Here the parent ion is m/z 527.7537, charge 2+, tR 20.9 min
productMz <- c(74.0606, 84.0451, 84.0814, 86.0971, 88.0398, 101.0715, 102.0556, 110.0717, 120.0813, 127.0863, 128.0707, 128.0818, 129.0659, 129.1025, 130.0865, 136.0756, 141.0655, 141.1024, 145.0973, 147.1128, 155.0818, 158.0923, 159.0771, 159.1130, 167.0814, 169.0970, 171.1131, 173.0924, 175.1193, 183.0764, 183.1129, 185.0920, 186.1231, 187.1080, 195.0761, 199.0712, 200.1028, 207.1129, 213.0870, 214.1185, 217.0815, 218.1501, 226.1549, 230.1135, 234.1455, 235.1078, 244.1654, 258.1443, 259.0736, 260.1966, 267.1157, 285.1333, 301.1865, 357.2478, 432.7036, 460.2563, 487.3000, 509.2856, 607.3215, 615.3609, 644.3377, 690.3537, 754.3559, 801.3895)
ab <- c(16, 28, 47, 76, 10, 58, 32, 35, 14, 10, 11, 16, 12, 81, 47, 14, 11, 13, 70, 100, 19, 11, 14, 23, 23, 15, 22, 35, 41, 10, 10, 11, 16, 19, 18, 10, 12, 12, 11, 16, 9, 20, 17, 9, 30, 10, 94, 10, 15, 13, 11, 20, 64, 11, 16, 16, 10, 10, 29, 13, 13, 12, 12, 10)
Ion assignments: 147.1128 = y1 | 218.1501 = y2 | 460.2563 = y5 | 607.3215 = y6 | 754.3559 = y7 | 173.0924 = b2 | 129.1025 = y1-H2O | 130.0865 = y1-NH3 | 690.3537 = y7-CH4SO | 155.0818 = b2-H2O | 74.0606 = a1 | 145.0973 = a2 | 84.0451 = immonium Q-NH3 | 84.0814 = immonium K-NH3 | 101.0715 = immonium Q | 120.0813 = immonium F
Suggested sequence: TAQM(ox)FGNAAK - 99%
Mods: oxidation on M4; Elemental formula: C44H71N13O15S; Theoretical neutral mass: 1053.4913 Da; Error: +1.4 ppm; Cleavages seen: 6 of 9; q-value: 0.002; From protein: Non-specific lipid-transfer protein-like 2 (daf-22, G5EDP2); Observed mass: 1053.493 Da; Termini: one end was not made by the enzyme; Order not fixed by the main ion series: T1-A2, G6-A8

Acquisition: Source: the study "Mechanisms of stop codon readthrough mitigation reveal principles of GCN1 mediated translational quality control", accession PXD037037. Organisms in this study: Caenorhabditis elegans and Homo sapiens. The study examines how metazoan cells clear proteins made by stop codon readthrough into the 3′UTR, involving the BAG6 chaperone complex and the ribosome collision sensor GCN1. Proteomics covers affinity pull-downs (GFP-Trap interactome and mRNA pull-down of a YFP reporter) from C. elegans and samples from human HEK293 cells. Digestion protease: trypsin. For these measurements the instrument was Q Exactive HF and fragmentation was done by HCD.